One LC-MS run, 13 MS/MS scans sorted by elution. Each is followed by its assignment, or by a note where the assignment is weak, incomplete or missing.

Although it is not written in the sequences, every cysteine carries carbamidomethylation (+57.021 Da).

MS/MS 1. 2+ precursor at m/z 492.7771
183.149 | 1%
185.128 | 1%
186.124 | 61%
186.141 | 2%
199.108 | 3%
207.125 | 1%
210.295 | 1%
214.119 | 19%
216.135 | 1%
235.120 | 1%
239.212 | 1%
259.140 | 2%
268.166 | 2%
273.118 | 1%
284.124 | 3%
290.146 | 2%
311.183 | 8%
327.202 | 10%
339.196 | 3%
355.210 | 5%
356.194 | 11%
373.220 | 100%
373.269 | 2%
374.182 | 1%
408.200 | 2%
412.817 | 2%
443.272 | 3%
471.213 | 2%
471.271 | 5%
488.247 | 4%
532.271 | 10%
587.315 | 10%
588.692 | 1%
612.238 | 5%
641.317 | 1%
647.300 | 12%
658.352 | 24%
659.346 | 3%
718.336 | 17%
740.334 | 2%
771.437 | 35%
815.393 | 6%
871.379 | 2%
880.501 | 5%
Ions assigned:
373.220 → y3 +PTR
488.247 → y4 +D
587.315 → y5 +V
658.352 → y6 +A
771.437 → y7 +L
214.119 → b2 +NV
327.202 → b3 +L
259.140 → y2-NH3
355.210 → y3-H2O
356.194 → y3-NH3
186.124 → a2
185.128 → int. LA
199.108 → int. PT
Interpretation: NVLAVDPTR (99%)
Likely also present: GIPADLEDR, charge 2, m/z 493.25; its peaks: b3 268.166, y2 290.146, y4 532.271, y5 647.300, y6 718.336, y7 815.393

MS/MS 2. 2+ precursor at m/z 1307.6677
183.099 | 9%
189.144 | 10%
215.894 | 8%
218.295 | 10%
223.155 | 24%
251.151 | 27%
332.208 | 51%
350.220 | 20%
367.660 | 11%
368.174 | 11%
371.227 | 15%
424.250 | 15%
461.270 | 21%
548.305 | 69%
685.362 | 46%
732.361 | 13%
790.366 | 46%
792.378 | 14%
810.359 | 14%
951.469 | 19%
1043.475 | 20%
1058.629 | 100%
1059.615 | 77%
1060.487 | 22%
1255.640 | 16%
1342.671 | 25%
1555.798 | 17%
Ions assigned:
461.270 → y5
548.305 → y6 +S
685.362 → y7 +H
1255.640 → y12
1342.671 → y13 +S
251.151 → b2 +HI
350.220 → b3 +V
732.361 → b6 +MHN
1060.487 → b9 +EQA
332.208 → b3-H2O
1043.475 → b9-NH3
223.155 → a2
368.174 → int. VMH
371.227 → int. AVIS
Interpretation: HIVMHNEQAVISPSWSIHSGVGTK (70%) / HLVMHNEQAVISPSWSIHSGVGTK (20%)

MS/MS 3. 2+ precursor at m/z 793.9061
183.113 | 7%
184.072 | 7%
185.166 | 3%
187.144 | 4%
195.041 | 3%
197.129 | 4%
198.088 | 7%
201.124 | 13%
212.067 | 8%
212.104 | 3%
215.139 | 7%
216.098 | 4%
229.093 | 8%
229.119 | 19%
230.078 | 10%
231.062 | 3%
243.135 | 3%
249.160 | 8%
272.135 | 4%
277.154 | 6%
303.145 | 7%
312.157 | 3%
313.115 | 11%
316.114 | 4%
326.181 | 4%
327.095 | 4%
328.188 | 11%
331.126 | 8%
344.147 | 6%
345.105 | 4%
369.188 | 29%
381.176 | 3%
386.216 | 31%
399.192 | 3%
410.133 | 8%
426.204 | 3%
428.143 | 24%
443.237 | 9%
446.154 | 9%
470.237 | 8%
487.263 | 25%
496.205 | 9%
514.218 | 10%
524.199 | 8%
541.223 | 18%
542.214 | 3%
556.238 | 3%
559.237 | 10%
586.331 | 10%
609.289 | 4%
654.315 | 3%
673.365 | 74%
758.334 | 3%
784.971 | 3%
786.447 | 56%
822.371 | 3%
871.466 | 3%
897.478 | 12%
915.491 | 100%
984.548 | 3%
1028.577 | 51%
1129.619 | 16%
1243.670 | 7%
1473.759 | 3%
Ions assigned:
386.216 → y3 +PNR
487.263 → y4 +T
586.331 → y5 +V
673.365 → y6 +S
786.447 → y7 +I
915.491 → y8 +E
1028.577 → y9 +I
1129.619 → y10 +T
1243.670 → y11 +N
229.119 → b2 +LD
344.147 → b3 +D
559.237 → b5 +NT
272.135 → y2-NH3
369.188 → y3-NH3
470.237 → y4-NH3
897.478 → y8-H2O
541.223 → b5-H2O
542.214 → b5-NH3
654.315 → b6-H2O
201.124 → a2
187.144 → int. TI-CO
197.129 → int. TI-H2O
198.088 → int. NT-H2O
212.104 → int. PN
215.139 → int. TI
216.098 → int. NT
230.078 → int. DN
231.062 → int. DD
243.135 → int. IE
313.115 → int. DNT-H2O
331.126 → int. DNT
345.105 → int. DDN
446.154 → int. DDNT
Interpretation: LDDNTIEISVTPNR (99%)

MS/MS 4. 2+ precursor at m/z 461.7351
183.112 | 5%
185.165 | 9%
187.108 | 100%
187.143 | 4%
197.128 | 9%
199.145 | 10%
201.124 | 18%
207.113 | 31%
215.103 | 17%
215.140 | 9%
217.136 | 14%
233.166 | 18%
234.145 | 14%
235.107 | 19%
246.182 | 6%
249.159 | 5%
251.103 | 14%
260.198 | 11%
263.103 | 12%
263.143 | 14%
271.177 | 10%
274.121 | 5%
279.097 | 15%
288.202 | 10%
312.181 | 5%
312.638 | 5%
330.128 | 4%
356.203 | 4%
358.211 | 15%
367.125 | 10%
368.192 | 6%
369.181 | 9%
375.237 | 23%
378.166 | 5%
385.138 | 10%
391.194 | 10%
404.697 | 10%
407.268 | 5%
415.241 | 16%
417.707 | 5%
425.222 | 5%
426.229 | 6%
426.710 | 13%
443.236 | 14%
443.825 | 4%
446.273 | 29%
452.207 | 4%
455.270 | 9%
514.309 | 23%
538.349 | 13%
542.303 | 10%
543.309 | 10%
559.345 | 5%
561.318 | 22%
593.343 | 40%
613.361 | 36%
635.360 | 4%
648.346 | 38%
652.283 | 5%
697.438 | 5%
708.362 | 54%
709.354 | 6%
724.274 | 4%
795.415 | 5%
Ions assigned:
288.202 → y2 +LR
375.237 → y3 +S
446.273 → y4 +A
593.343 → y5 +F
708.362 → y6 +D
215.103 → b2 +DV
330.128 → b3 +D
271.177 → y2-NH3
358.211 → y3-NH3
187.108 → a2
Interpretation: DVDFASLR (99%)

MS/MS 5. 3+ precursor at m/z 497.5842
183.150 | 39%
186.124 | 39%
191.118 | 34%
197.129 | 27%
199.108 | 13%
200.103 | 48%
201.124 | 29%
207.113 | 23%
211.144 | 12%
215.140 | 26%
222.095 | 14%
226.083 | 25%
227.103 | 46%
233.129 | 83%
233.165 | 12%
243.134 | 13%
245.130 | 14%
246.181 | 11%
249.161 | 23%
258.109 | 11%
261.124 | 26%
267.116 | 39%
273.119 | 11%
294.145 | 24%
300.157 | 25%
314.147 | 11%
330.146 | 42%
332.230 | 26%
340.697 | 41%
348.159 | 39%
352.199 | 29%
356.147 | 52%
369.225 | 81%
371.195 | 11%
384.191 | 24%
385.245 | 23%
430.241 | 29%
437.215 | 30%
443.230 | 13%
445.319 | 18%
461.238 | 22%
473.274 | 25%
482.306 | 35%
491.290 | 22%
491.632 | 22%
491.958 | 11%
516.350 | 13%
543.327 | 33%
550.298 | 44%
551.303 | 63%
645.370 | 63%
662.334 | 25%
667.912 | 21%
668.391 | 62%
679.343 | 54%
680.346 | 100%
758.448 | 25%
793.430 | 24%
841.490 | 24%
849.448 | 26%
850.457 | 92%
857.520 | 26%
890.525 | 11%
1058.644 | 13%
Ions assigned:
369.225 → y3 +PPR
482.306 → y4 +L
645.370 → y5 +Y
841.490 → y7 +PV
550.298 → y9++ +EE
680.346 → y11++ +YP
352.199 → y3-NH3
267.116 → a2
473.274 → int. PVYL
Interpretation: MYPEEPVYLPPR (99%)

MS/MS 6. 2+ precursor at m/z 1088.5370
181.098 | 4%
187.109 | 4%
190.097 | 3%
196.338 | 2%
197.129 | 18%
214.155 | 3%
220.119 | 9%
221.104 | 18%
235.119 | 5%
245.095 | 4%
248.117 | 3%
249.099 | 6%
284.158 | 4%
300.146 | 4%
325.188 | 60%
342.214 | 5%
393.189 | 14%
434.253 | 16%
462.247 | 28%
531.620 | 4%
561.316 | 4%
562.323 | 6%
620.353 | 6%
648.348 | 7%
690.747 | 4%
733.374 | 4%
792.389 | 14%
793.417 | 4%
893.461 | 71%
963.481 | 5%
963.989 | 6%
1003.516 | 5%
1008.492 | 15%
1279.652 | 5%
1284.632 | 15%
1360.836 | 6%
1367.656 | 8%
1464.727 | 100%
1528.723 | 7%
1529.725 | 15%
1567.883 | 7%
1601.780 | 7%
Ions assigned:
462.247 → y3 +TWR
561.316 → y4 +V
893.461 → y7 +GQF
1008.492 → y8 +D
1284.632 → y10 +YI
1528.723 → y12 +PM[Oxidation]
187.109 → b2 +SV
284.158 → b3 +P
648.348 → b6 +VQH
1464.727 → y12-CH4SO
1601.780 → y13-CH4SO
620.353 → a6
325.188 → int. PVQ
Interpretation: SVPVQHPM[Oxidation]YIDGQFVTWR (90%)

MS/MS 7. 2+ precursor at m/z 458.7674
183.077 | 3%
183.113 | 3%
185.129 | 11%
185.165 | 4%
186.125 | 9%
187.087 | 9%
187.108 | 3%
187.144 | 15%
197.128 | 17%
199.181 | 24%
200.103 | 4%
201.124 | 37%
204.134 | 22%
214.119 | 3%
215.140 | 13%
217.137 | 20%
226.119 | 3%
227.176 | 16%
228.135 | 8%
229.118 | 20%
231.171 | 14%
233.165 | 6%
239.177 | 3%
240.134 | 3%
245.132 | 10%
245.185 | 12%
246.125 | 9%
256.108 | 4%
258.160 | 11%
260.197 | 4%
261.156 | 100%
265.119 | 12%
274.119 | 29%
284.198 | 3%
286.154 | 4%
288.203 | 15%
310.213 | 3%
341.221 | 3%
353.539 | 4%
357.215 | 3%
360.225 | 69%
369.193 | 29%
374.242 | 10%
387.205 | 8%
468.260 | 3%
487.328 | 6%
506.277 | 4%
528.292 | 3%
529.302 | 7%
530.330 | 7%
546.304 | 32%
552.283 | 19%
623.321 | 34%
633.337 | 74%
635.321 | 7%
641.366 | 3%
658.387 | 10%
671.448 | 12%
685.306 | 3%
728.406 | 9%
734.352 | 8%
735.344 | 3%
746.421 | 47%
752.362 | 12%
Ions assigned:
204.134 → y2 +GK
261.156 → y3 +G
360.225 → y4 +V
546.304 → y5 +W
633.337 → y6 +S
746.421 → y7 +L
284.198 → b3 +GIL
186.125 → y2-H2O
187.108 → y2-NH3
728.406 → y7-H2O
214.119 → int. VGG
369.193 → int. LSW-H2O
387.205 → int. LSW
Interpretation: GILSWVGGK (99%)

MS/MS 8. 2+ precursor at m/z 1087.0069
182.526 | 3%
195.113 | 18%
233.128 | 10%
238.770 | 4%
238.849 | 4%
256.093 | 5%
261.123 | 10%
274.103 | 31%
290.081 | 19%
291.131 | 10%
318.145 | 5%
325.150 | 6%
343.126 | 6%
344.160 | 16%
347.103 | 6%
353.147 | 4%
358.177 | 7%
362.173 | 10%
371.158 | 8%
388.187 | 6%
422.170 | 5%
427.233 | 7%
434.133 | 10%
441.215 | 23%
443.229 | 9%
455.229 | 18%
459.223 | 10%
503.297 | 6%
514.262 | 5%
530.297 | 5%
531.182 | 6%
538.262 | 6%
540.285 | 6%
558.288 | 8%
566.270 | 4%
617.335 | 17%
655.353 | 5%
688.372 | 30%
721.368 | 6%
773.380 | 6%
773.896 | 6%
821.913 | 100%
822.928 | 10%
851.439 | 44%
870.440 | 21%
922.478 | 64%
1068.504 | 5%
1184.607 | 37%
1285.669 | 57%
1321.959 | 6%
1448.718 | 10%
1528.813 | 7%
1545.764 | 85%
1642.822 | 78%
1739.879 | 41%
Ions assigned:
503.297 → y4
617.335 → y5 +N
688.372 → y6 +A
851.439 → y7 +Y
922.478 → y8 +A
1184.607 → y10 +VY
1285.669 → y11 +T
1448.718 → y12 +Y
1545.764 → y13 +P
773.380 → y13++
1642.822 → y14 +P
821.913 → y14++
1739.879 → y15 +P
870.440 → y15++
274.103 → b3 +SGE
434.133 → b4 +C
531.182 → b5 +P
1068.504 → y9-NH3
256.093 → b3-H2O
195.113 → int. PP
233.128 → int. PY-CO
261.123 → int. PY
290.081 → int. EC
344.160 → int. PYT-H2O
347.103 → int. GEC
358.177 → int. PPY
362.173 → int. PYT
455.229 → int. PPPY
459.223 → int. PPYT
558.288 → int. PPYTV
Interpretation: SGECPPPYTVYAYANSLQR (99%)

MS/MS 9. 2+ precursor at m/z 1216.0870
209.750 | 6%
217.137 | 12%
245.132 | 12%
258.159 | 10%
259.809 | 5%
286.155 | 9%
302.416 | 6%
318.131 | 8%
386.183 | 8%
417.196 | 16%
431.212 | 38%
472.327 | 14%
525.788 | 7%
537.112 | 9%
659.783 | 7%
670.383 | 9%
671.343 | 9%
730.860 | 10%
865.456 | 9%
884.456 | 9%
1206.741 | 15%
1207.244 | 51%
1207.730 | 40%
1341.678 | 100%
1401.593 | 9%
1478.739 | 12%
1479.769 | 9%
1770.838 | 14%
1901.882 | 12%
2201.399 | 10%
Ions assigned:
472.327 → y4
1341.678 → y11
671.343 → y11++
1478.739 → y12 +H
1770.838 → y14 +YE
1901.882 → y15 +M
245.132 → b2 +IM
431.212 → b3 +W
730.860 → y12-H2O++
217.137 → a2
258.159 → int. WV-CO
286.155 → int. WV
386.183 → int. THF
417.196 → int. MWV
Interpretation: IMWVMYEHPETHFEELALR (90%)

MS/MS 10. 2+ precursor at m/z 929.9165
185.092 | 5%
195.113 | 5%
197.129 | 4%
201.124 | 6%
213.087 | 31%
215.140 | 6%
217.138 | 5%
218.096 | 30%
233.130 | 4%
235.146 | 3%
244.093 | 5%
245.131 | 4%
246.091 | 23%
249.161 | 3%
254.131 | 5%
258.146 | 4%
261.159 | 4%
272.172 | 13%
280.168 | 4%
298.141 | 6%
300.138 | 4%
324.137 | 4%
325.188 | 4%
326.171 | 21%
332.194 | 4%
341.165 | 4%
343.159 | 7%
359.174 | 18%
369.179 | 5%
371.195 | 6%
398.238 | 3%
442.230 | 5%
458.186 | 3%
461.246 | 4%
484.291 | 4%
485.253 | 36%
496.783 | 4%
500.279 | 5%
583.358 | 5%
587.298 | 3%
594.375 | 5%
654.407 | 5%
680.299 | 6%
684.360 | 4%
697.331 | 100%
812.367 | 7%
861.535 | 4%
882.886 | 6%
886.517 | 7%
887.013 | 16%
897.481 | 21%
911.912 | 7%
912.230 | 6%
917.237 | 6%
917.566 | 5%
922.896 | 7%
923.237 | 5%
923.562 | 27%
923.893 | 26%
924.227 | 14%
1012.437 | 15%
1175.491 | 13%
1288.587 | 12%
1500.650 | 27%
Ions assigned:
485.253 → y3 +FYR
697.331 → y5 +PD
812.367 → y6 +D
1012.437 → y8 +AE
1175.491 → y9 +Y
1288.587 → y10 +L
1500.650 → y12 +PD
246.091 → b2 +NM
359.174 → b3 +L
680.299 → y5-NH3
341.165 → b3-H2O
218.096 → a2
185.092 → int. PD-CO
213.087 → int. PD
217.138 → int. ML-CO
245.131 → int. ML
326.171 → int. LPD
Interpretation: NMLPDLYAEDPDFYR (99%)

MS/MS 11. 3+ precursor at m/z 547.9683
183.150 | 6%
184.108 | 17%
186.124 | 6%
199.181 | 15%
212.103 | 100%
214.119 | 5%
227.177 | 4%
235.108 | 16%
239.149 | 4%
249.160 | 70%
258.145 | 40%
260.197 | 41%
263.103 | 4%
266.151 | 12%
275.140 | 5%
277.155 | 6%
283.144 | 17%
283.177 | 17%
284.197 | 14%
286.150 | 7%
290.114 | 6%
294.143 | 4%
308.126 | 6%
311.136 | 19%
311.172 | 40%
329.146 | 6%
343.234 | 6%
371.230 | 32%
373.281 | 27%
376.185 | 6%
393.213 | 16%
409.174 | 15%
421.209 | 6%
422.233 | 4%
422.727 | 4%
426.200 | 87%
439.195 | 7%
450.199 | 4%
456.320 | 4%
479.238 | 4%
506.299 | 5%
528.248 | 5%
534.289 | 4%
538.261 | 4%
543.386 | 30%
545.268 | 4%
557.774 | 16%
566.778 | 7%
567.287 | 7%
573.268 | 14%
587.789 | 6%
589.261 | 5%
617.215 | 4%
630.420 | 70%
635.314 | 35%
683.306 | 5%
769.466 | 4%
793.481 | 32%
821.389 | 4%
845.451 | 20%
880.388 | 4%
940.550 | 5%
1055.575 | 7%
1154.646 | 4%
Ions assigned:
260.197 → y2 +LK
373.281 → y3 +I
543.386 → y5 +GI
630.420 → y6 +S
793.481 → y7 +Y
940.550 → y8 +F
1055.575 → y9 +D
1154.646 → y10 +V
277.155 → b2 +LY
249.160 → a2
258.145 → int. SGI
284.197 → int. GII
290.114 → int. YSG-H2O
308.126 → int. YSG
311.172 → int. PNV
329.146 → int. NVD
371.230 → int. SGII
421.209 → int. YSGI
426.200 → int. PNVD
573.268 → int. PNVDF
Interpretation: LYPNVDFYSGIILK (99%)

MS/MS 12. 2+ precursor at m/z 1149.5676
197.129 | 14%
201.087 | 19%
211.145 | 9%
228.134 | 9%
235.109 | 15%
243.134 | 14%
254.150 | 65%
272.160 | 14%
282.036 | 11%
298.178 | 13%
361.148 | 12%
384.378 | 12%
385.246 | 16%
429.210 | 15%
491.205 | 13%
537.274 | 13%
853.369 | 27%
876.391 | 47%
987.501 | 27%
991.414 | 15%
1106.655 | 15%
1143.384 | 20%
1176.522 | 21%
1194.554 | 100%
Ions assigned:
491.205 → y5
853.369 → y8 +SFQ
1194.554 → y11 +PPF
272.160 → b3 +GTL
385.246 → b4 +L
1176.522 → y11-H2O
254.150 → b3-H2O
235.109 → int. FS
243.134 → int. LE
429.210 → int. PPFS
Interpretation: GTLLVGLEGTYPPFSFQGDDGK (60%) / something else (40%)

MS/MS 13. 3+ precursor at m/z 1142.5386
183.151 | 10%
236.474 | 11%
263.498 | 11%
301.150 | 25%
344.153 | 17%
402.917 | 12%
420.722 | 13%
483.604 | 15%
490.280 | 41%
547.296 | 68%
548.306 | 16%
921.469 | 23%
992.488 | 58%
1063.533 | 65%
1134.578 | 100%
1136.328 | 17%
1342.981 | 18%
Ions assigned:
490.280 → y4
547.296 → y5 +G
921.469 → y8 +CTI
992.488 → y9 +A
1063.533 → y10 +A
1134.578 → y11 +A
301.150 → b3 +NSV
Interpretation: NSVIGDDCEISPYTVVEDANLAAACTIGPFAR (60%) / something else (40%)

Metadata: Sample details: organism: Escherichia coli prey with Bdellovibrio bacteriovorus predator; strain: B. bacteriovorus HD100 Δbd0875 on E. coli S17-1; material: empty bdelloplasts enriched by Percoll gradient; genotype: predator deletion of bd0875 (MIDAS adhesin). The protein sample was treated with trypsin for digestion. The mass spectrometer used was Q Exactive, with HCD as the fragmentation method.